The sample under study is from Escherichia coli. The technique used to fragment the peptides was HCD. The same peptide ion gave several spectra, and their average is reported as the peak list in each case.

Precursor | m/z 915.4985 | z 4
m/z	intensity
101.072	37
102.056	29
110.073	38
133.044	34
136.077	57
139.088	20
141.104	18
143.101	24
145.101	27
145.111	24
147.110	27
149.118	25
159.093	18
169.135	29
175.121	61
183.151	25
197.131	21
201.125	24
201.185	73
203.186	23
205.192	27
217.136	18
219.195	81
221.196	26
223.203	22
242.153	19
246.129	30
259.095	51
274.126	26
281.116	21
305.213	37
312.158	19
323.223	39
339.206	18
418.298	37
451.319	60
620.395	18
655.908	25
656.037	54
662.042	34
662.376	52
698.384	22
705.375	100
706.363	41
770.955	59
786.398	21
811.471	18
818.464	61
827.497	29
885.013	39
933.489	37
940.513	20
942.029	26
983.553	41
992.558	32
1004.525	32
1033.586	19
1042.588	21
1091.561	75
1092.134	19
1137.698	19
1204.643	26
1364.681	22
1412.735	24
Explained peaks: 101.07 (imm Q), 102.06 (imm E), 133.04 (imm C(cam)), 175.12 (y(1)), 305.21 (intact tag), 620.40 (b(5)++), 655.91 (b(6)++), 705.38 (y(6)), 770.96 (b(8)++), 818.46 (y(7)), 827.50 (b(9)++), 885.01 (b(10)++), 933.49 (y(8)), 942.03 (b(11)++), 983.55 (b(12)-H2O++), 992.56 (b(12)++), 1004.53 (y(9)), 1033.59 (b(13)-NH3++), 1091.56 (y(10)), 1204.64 (y(11)), 1364.68 (y(12))
Top candidate: [+304.2054]-K[+304.2054]FNQLATEIDNTVVLC[+57.0215]ISADLPFAQSR (confidence 0.99)
Modifications: an iTRAQ 8-plex tag on the N-terminus, an iTRAQ 8-plex tag on K1 and carbamidomethylation on C16
Calculated monoisotopic mass: 3657.9650 Da
Explained intensity: 39%
Organism: Escherichia coli
Stretches of unproven order: K1-L5, T7-E8, V13-L15, P22-S26